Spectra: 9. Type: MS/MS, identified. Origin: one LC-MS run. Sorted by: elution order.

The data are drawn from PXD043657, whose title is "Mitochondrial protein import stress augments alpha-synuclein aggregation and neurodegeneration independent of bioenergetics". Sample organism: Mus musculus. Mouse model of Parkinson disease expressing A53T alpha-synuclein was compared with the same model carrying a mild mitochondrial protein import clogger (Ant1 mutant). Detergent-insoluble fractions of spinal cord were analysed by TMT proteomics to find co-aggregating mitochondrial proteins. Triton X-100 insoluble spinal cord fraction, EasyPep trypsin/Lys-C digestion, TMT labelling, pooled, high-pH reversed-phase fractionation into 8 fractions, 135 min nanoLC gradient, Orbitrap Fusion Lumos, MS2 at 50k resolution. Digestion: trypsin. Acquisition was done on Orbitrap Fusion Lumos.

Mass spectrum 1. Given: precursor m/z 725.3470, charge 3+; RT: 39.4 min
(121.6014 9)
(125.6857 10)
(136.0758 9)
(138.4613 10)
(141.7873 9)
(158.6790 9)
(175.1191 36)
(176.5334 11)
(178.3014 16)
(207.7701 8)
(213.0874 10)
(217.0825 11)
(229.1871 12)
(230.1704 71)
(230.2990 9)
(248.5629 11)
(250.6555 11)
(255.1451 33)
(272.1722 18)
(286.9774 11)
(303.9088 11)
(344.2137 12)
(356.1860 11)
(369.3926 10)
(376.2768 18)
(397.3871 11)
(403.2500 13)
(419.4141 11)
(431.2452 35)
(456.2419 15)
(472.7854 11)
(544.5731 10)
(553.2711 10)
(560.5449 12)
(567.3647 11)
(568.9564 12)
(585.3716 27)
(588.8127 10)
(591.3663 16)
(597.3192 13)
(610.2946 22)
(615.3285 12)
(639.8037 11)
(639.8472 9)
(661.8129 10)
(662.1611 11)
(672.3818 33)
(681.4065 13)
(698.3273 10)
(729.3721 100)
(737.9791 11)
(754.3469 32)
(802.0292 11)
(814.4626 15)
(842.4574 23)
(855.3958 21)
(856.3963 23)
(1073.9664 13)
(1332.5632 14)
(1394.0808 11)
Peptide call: (+229.16)-NSPSNLSSSSETGSGGGTYR, very high
PTMs: a TMT 6/10/11-plex tag on the N-terminus
Theoretical neutral mass: 2173.0086 Da
Mass error: +4.8 ppm
Intensity explained: 46%
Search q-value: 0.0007
Source protein: Signal-induced proliferation-associated 1-like protein 1 (Sipa1l1, Q8C0T5)
Fragment ions:
* 136.0758 = Y immonium
* 175.1191 = y1
* 230.1704 = tag ion
* 344.2137 = b1
* 403.2500 = a2
* 431.2452 = b2
* 553.2711 = y5
* 597.3192 = b4-18
* 610.2946 = y6
* 615.3285 = b4
* 729.3721 = b5
* 754.3469 = y8
* 814.4626 = a6
* 842.4574 = b6
* 855.3958 = y9
* 856.3963 = y9 isotope
* 1332.5632 = y14

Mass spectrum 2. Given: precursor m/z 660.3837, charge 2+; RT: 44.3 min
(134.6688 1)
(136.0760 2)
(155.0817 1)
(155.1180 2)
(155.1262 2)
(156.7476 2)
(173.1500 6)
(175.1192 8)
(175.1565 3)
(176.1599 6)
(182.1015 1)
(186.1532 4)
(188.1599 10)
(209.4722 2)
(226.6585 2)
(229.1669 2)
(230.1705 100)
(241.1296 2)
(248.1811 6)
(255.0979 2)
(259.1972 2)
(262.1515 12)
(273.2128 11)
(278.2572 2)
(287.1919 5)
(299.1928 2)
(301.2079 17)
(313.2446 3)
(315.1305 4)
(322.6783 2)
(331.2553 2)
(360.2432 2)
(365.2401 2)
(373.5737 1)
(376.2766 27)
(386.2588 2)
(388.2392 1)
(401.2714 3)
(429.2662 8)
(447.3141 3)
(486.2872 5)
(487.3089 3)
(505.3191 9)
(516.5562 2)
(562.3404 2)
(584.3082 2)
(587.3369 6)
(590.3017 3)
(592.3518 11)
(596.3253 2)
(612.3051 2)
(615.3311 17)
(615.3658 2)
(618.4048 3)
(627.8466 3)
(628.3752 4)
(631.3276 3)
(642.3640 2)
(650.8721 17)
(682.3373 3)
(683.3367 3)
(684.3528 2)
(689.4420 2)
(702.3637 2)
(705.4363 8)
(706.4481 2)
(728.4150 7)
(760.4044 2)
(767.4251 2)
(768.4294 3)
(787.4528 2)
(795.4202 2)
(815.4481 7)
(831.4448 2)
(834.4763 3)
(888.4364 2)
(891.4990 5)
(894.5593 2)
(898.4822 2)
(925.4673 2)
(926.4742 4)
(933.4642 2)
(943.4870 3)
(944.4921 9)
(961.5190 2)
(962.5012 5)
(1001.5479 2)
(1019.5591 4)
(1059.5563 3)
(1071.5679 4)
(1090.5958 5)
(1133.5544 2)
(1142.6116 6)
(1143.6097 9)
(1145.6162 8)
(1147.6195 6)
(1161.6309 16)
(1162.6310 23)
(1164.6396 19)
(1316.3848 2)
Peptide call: (+229.16)-AQGELSEK(+229.16), very high
PTMs: a TMT 6/10/11-plex tag on the N-terminus and a TMT 6/10/11-plex tag on K8
Theoretical neutral mass: 1318.7498 Da
Mass error: +2.3 ppm
Intensity explained: 48%
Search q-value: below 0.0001
Source protein: Early endosome antigen 1 (Eea1, Q8BL66)
Fragment ions:
* 230.1705 = tag ion
* 273.2128 = a1
* 301.2079 = b1
* 315.1305 = internal QGE
* 376.2766 = y1
* 401.2714 = a2
* 429.2662 = b2
* 486.2872 = b3
* 487.3089 = y2-18
* 505.3191 = y2
* 587.3369 = a4
* 592.3518 = y3
* 615.3311 = b4
* 705.4363 = y4
* 728.4150 = b5
* 787.4528 = a6
* 815.4481 = b6
* 834.4763 = y5
* 891.4990 = y6
* 926.4742 = b7-18
* 944.4921 = b7
* 1001.5479 = y7-18
* 1019.5591 = y7

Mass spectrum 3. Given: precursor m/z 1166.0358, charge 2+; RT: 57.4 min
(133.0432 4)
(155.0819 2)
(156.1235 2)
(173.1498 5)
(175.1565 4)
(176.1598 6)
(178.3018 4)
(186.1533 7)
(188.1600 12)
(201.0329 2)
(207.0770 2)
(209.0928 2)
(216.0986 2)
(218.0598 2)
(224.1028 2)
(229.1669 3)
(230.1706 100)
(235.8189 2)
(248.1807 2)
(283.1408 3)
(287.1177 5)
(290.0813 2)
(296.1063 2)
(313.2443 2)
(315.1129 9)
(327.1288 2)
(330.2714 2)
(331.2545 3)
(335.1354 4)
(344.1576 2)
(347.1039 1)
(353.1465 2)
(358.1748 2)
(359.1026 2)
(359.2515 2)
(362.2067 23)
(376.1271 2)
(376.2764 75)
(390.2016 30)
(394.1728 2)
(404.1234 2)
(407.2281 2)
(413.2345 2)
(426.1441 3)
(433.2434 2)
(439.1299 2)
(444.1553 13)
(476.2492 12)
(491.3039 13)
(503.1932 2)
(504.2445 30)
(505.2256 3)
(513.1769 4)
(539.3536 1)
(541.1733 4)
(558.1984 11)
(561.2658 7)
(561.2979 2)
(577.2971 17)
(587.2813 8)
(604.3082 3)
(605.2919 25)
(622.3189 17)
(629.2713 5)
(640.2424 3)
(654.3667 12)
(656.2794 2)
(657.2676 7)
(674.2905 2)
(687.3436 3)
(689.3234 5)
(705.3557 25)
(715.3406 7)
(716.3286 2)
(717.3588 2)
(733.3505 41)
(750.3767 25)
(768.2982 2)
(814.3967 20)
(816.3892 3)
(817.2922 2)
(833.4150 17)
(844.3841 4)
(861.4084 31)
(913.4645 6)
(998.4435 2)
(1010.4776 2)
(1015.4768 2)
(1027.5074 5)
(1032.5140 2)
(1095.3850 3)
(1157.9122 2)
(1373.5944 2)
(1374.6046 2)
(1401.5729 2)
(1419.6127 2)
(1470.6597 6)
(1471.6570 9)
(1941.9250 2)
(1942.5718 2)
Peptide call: (+229.16)-C(+57.02)NTQQPGC(+57.02)ENVC(+57.02)YDK(+229.16), very high
PTMs: a TMT 6/10/11-plex tag on the N-terminus, carbamidomethylation on C1, carbamidomethylation on C8, carbamidomethylation on C12 and a TMT 6/10/11-plex tag on K15
Theoretical neutral mass: 2330.0495 Da
Mass error: +3.2 ppm
Intensity explained: 75%
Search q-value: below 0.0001
Source protein: Gap junction alpha-1 protein (Gja1, P23242)
Fragment ions:
* 133.0432 = C(cam) immonium
* 155.0819 = internal PG
* 216.0986 = internal NT
* 218.0598 = internal GC(+57.02)
* 230.1706 = tag ion
* 283.1408 = internal QPG
* 290.0813 = internal C(+57.02)E
* 315.1129 = internal PGC(+57.02)
* 344.1576 = internal NTQ
* 347.1039 = internal GC(+57.02)E
* 358.1748 = internal TQQ
* 359.2515 = y1-17
* 362.2067 = a1
* 376.2764 = y1
* 390.2016 = b1
* 404.1234 = internal C(+57.02)EN
* 439.1299 = internal C(+57.02)YD
* 444.1553 = internal PGC(+57.02)E
* 476.2492 = a2
* 491.3039 = y2
* 503.1932 = internal C(+57.02)ENV
* 504.2445 = b2
* 558.1984 = internal PGC(+57.02)EN
* 577.2971 = a3
* 587.2813 = b3-18
* 605.2919 = b3
* 654.3667 = y3
* 657.2676 = internal PGC(+57.02)ENV
* 705.3557 = a4
* 715.3406 = b4-18
* 716.3286 = b4-17
* 733.3505 = b4
* 814.3967 = y4
* 833.4150 = a5
* 844.3841 = b5-17
* 861.4084 = b5
* 913.4645 = y5
* 1010.4776 = y6-17
* 1015.4768 = b7
* 1027.5074 = y6
* 1373.5944 = y9
* 1374.6046 = y9 isotope
* 1401.5729 = b10-17
* 1470.6597 = y10
* 1471.6570 = y10 isotope

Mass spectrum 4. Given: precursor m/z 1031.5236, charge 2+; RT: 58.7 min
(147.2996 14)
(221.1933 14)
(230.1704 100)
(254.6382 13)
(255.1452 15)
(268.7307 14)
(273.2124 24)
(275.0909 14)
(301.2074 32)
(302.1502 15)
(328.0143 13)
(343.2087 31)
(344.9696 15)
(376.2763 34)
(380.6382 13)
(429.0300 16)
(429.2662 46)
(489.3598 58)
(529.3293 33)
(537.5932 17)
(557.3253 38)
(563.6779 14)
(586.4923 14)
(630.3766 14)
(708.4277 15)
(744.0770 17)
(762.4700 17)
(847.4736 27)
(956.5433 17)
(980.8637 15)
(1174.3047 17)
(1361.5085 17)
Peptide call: (+229.16)-AQQTPTEDDNEDLK(+229.16), high
PTMs: a TMT 6/10/11-plex tag on the N-terminus and a TMT 6/10/11-plex tag on K14
Theoretical neutral mass: 2061.0268 Da
Mass error: +2.8 ppm
Intensity explained: 52%
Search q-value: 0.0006
Source protein: Microtubule cross-linking factor 3 (Mtcl3, Q6NZL0)
Fragment ions:
* 230.1704 = tag ion
* 273.2124 = a1
* 301.2074 = b1
* 376.2763 = y1
* 429.2662 = b2
* 489.3598 = y2
* 529.3293 = a3
* 557.3253 = b3
* 847.4736 = y5

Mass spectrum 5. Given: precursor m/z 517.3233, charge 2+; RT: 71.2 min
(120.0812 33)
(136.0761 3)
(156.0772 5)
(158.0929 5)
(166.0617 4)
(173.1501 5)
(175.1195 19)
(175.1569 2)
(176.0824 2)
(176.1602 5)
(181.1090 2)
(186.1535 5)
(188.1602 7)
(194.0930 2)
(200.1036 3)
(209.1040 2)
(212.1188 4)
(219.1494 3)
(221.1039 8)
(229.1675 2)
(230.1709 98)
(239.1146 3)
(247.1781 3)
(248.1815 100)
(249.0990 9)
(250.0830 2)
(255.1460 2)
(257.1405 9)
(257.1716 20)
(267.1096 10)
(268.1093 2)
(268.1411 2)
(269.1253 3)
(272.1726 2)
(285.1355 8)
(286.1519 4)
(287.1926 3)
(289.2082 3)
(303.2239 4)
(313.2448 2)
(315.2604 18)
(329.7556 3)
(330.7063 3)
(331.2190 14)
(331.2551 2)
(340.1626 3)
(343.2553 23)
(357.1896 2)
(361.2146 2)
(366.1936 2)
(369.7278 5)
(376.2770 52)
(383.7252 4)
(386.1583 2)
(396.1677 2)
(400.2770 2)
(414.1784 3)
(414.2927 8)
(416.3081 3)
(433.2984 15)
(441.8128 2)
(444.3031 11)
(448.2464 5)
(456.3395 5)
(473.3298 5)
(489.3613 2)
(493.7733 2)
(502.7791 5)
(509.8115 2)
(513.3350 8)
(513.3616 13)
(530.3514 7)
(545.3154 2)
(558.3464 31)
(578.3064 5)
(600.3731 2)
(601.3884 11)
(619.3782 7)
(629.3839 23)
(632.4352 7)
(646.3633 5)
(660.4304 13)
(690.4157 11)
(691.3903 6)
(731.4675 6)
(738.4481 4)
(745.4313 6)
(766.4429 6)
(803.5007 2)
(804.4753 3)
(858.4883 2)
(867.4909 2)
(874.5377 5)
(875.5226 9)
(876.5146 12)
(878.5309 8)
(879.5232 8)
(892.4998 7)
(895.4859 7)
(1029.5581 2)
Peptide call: (+229.16)-LIGFAQR, high
PTMs: a TMT 6/10/11-plex tag on the N-terminus
Theoretical neutral mass: 1032.6283 Da
Mass error: +3.6 ppm
Intensity explained: 30%
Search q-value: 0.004
Source protein: H(+)/Cl(-) exchange transporter 4 (Clcn4, Q61418)
Fragment ions:
* 120.0812 = F immonium
* 158.0929 = y1-17
* 175.1195 = y1
* 230.1709 = tag ion
* 286.1519 = y2-17
* 315.2604 = a1
* 343.2553 = b1
* 357.1896 = y3-17
* 456.3395 = b2
* 513.3616 = b3
* 578.3064 = y5
* 632.4352 = a4
* 660.4304 = b4
* 691.3903 = y6
* 731.4675 = b5

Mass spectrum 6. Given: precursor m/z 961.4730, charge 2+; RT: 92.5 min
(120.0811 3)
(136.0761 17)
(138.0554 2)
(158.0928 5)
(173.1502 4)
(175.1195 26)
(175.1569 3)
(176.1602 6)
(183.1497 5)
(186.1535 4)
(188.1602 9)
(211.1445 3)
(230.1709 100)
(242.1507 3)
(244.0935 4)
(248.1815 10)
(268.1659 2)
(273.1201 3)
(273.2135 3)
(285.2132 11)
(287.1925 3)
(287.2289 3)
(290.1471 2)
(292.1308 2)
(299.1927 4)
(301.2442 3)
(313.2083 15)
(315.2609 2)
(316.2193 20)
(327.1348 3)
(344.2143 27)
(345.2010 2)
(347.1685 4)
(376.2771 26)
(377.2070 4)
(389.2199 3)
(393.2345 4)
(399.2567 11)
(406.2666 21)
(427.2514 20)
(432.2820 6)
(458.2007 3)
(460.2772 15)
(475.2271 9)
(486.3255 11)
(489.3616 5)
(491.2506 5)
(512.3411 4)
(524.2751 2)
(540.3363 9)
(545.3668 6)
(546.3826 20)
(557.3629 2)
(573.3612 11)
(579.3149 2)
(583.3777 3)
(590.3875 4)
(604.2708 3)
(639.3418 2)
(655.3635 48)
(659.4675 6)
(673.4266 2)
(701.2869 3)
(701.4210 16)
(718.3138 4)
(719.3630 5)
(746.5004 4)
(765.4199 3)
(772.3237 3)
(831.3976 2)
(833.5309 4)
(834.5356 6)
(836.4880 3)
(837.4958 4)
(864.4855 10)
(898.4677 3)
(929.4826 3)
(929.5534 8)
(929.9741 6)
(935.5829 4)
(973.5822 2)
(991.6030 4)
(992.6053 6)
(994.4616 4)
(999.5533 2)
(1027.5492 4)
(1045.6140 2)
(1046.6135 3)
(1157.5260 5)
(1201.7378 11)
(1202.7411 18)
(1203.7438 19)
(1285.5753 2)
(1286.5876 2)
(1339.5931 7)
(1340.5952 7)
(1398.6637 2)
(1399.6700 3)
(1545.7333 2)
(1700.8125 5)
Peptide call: (+229.16)-M(+15.99)FLQYYLNEQGDR, high
PTMs: a TMT 6/10/11-plex tag on the N-terminus and oxidation on M1
Theoretical neutral mass: 1920.9243 Da
Mass error: +3.7 ppm
Intensity explained: 34%
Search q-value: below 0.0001
Source protein: H/ACA ribonucleoprotein complex subunit 3 (Nop10, Q9CQS2)
Fragment ions:
* 120.0811 = F immonium
* 136.0761 = Y immonium
* 158.0928 = y1-17
* 175.1195 = y1
* 230.1709 = tag ion
* 273.1201 = y2-17
* 290.1471 = y2
* 347.1685 = y3
* 377.2070 = b1
* 458.2007 = y4-17
* 460.2772 = b2-64
* 475.2271 = y4
* 524.2751 = b2
* 573.3612 = b3-64
* 604.2708 = y5
* 701.2869 = y6-17
* 701.4210 = b4-64
* 718.3138 = y6
* 765.4199 = b4
* 831.3976 = y7
* 864.4855 = b5-64
* 994.4616 = y8
* 1027.5492 = b6-64
* 1157.5260 = y9
* 1285.5753 = y10
* 1286.5876 = y10 isotope
* 1398.6637 = y11
* 1399.6700 = y11 isotope
* 1545.7333 = y12
Probably co-isolated: (+229.16)-NM(+15.99)IDPLGTSSLGLK(+229.16)/2 at m/z 960.55, with y1 376.2771, y2 489.3616, b2 491.2506, y3 546.3826, y4 659.4675, b4 719.3630, y5 746.5004, y6 833.5309, y8 991.6030, y10 1201.7378

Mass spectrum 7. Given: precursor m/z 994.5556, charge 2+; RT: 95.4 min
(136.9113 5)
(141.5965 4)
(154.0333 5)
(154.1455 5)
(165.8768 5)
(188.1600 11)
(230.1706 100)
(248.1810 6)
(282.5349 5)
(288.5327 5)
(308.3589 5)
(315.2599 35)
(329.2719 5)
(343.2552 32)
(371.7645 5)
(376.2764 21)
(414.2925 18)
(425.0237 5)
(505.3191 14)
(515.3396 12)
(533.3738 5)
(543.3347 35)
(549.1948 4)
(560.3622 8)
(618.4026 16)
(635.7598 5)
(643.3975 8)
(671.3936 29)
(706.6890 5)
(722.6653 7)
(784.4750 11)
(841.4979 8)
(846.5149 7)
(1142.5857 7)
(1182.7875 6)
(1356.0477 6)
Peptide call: (+229.16)-IAEQLGEGDEVIEK(+229.16), very high
PTMs: a TMT 6/10/11-plex tag on the N-terminus and a TMT 6/10/11-plex tag on K14
Theoretical neutral mass: 1987.0879 Da
Mass error: +4.4 ppm
Intensity explained: 75%
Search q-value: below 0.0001
Source protein: Phosphomannomutase 1 (Pmm1, O35621)
Fragment ions:
* 230.1706 = tag ion
* 315.2599 = a1
* 343.2552 = b1
* 376.2764 = y1
* 414.2925 = b2
* 505.3191 = y2
* 515.3396 = a3
* 543.3347 = b3
* 618.4026 = y3
* 643.3975 = a4
* 671.3936 = b4
* 784.4750 = b5
* 841.4979 = b6
* 846.5149 = y5
* 1142.5857 = b9

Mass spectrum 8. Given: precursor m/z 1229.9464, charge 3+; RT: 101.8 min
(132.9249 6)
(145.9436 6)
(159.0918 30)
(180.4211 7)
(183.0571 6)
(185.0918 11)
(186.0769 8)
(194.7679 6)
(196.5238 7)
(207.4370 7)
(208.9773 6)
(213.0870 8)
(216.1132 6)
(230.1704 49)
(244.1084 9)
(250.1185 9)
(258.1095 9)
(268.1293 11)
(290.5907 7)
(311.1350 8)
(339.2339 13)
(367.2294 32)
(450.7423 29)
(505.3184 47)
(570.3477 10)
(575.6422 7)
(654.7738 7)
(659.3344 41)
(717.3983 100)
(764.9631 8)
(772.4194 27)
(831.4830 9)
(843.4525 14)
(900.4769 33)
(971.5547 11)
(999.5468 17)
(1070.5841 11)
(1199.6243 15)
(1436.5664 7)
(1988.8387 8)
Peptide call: (+229.16)-HYELAGVAEGWEEGTEASPSTVQEAIPDK(+229.16)E, high
PTMs: a TMT 6/10/11-plex tag on the N-terminus and a TMT 6/10/11-plex tag on K29
Theoretical neutral mass: 3686.7994 Da
Mass error: +4.9 ppm
Intensity explained: 79%
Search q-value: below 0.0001
Source protein: Huntingtin-interacting protein 1 (Hip1, Q8VD75)
Fragment ions:
* 159.0918 = W immonium
* 185.0918 = internal SP
* 213.0870 = internal PD
* 216.1132 = internal GW-28
* 230.1704 = tag ion
* 244.1084 = internal GW
* 258.1095 = internal QE
* 339.2339 = a1
* 367.2294 = b1
* 450.7423 = b6^2
* 505.3184 = y2
* 570.3477 = internal PDK(+229.16)
* 659.3344 = b3
* 717.3983 = y4
* 772.4194 = b4
* 843.4525 = b5
* 900.4769 = b6
* 971.5547 = a7
* 999.5468 = b7
* 1070.5841 = b8
* 1199.6243 = b9

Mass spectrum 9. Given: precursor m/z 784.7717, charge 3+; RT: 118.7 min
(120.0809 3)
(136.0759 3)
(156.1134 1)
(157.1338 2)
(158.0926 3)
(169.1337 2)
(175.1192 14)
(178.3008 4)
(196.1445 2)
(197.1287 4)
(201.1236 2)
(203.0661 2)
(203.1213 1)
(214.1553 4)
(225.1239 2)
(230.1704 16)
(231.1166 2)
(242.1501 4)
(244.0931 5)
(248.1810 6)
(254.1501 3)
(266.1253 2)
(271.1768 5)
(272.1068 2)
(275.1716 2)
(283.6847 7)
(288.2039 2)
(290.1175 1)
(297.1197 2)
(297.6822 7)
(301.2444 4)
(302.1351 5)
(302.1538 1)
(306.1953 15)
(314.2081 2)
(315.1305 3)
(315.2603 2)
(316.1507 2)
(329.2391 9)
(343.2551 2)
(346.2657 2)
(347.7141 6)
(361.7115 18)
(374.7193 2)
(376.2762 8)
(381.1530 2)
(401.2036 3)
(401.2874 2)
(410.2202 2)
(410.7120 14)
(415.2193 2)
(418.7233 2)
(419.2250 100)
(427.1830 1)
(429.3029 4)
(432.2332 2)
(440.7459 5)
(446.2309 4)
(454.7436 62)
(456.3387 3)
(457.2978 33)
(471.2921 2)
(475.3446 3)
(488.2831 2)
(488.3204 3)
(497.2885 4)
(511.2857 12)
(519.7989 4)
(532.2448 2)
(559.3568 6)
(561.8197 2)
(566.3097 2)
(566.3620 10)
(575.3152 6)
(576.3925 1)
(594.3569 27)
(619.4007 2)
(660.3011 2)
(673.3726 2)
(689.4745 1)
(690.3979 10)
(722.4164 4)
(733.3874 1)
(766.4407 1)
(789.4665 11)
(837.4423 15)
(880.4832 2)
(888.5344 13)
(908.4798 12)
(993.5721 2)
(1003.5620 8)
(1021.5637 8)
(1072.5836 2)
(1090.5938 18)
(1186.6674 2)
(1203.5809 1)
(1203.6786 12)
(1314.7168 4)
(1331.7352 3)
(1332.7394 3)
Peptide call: (+229.16)-VQHQDALQISDVVMASLLR, very high
PTMs: a TMT 6/10/11-plex tag on the N-terminus
Theoretical neutral mass: 2351.2834 Da
Mass error: +4.2 ppm
Intensity explained: 82%
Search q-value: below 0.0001
Source protein: Importin subunit beta-1 (Kpnb1, P70168)
Fragment ions:
* 158.0926 = y1-17
* 175.1192 = y1
* 201.1236 = internal IS
* 203.0661 = internal SD
* 203.1213 = internal VM-28
* 214.1553 = internal LQ-28
* 230.1704 = tag ion
* 231.1166 = internal VM
* 242.1501 = internal LQ
* 244.0931 = internal QD
* 266.1253 = internal QH
* 271.1768 = y2-17
* 272.1068 = internal MAS-18
* 288.2039 = y2
* 290.1175 = internal MAS
* 297.6822 = b3^2
* 301.2444 = a1
* 302.1351 = internal SDV
* 302.1538 = internal VMA
* 314.2081 = internal SLL
* 315.1305 = internal QDA
* 316.1507 = internal ISD
* 329.2391 = b1
* 361.7115 = b4^2
* 381.1530 = internal HQD
* 401.2036 = internal SDVV
* 401.2874 = y3
* 410.2202 = b5-18^2
* 410.7120 = b5-17^2
* 415.2193 = internal ISDV
* 419.2250 = b5^2
* 429.3029 = a2
* 446.2309 = b6-17^2
* 454.7436 = b6^2
* 457.2978 = b2
* 471.2921 = y4-17
* 488.3204 = y4
* 511.2857 = b7^2
* 559.3568 = y5
* 566.3097 = b8-18^2
* 566.3620 = a3
* 575.3152 = b8^2
* 594.3569 = b3
* 673.3726 = y6-17
* 690.3979 = y6
* 722.4164 = b4
* 789.4665 = y7
* 837.4423 = b5
* 880.4832 = a6
* 888.5344 = y8
* 908.4798 = b6
* 993.5721 = a7
* 1003.5620 = y9
* 1021.5637 = b7
* 1072.5836 = y10-18
* 1090.5938 = y10
* 1203.6786 = y11
* 1314.7168 = y12-17
* 1331.7352 = y12
* 1332.7394 = y12 isotope